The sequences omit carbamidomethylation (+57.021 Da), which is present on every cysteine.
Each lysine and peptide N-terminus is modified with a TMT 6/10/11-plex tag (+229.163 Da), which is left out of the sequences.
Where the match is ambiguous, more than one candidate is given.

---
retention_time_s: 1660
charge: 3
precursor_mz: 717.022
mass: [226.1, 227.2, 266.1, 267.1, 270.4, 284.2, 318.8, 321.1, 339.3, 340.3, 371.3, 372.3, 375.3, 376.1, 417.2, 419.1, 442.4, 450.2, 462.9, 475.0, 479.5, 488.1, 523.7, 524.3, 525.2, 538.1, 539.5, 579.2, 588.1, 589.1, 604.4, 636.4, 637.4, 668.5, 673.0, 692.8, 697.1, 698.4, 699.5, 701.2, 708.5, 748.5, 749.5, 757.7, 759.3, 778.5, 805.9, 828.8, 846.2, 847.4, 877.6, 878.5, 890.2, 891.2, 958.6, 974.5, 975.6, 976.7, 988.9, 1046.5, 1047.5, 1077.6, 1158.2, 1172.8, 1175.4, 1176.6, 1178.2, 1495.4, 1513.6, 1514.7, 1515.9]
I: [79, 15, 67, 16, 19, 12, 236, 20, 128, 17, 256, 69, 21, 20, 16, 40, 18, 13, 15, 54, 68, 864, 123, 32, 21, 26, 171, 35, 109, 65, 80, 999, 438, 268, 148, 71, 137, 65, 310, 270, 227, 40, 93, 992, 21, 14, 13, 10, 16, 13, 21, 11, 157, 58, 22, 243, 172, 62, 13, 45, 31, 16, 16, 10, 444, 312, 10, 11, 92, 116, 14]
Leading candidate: S(+79.97)QSFSEAEPQLPPAPVR, 55% or SQS(+79.97)FSEAEPQLPPAPVR, 35% or SQSFS(+79.97)EAEPQLPPAPVR, 5%
The peaks do not settle the modification site.
From protein: Tensin-1 (TNS1, Q9HBL0); Organism: Homo sapiens; Observed mass: 2148.044 Da
Marked peaks (best match): 318.8 (y6²⁺) | 371.3 (y3) | 372.3 (y3 iso1) | 375.3 (y7²⁺) | 488.1 (y9²⁺) | 523.7 (b7²⁺) | 539.5 (y5 or b8-H3PO4²⁺) | 588.1 (y11²⁺ or b9-H3PO4²⁺) | 636.4 (y6) | 637.4 (y6 iso1) | 701.2 (b10²⁺) | 708.5 (b11-H3PO4²⁺) | 749.5 (y7) | 757.7 (b11²⁺) | 759.3 (b4) | 890.2 (b14²⁺) | 974.5 (y9) | 975.6 (y9 iso1) | 1046.5 (b7) | 1047.5 (b7 iso1) | 1077.6 (b8-H3PO4) | 1175.4 (b8) | 1176.6 (b8 iso1) | 1513.6 (b11)

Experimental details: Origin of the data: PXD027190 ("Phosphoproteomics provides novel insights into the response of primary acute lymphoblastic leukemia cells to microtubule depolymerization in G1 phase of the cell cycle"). The sample comes from Homo sapiens. Conditions of this sample: strain: ALL-5 primary acute lymphoblastic leukemia cells; material: cells (G1 phase, elutriated); health: acute lymphoblastic leukemia; medium: Iscove's Modified Dulbecco's Medium with supplements; extract: phosphopeptide enriched (TiO2 and Fe-NTA). The protein sample was treated with trypsin for digestion. Instrument for these spectra: Orbitrap Fusion Lumos. Expect fragment mass errors of up to 0.5 m/z.